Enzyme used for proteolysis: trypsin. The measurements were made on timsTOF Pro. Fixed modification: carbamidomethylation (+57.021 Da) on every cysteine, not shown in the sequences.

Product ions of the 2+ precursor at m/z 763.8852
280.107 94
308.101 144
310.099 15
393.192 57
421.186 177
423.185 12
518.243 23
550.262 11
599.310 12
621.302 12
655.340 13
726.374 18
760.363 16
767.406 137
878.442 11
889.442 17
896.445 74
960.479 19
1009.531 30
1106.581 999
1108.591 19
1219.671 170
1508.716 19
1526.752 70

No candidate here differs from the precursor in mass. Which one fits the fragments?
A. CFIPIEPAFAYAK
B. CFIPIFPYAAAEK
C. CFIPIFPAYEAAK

A fits best. Count the b and y ions that match: 10 for A, 7 for B and 7 for C.

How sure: 99%
Explained peaks:
| m/z | ion |
|---|---|
| 280.11 | a2 |
| 308.10 | b2 |
| 393.19 | a3 |
| 421.19 | b3 |
| 518.24 | b4 |
| 550.26 | internal PAFAY |
| 599.31 | y5 |
| 621.30 | internal PAFAYA |
| 655.34 | internal PIEPAF |
| 760.36 | b6 |
| 767.41 | y7 |
| 878.44 | y8-H2O |
| 896.45 | y8 |
| 1009.53 | y9 |
| 1106.58 | y10 |
| 1219.67 | y11 |
| 1526.75 | precursor |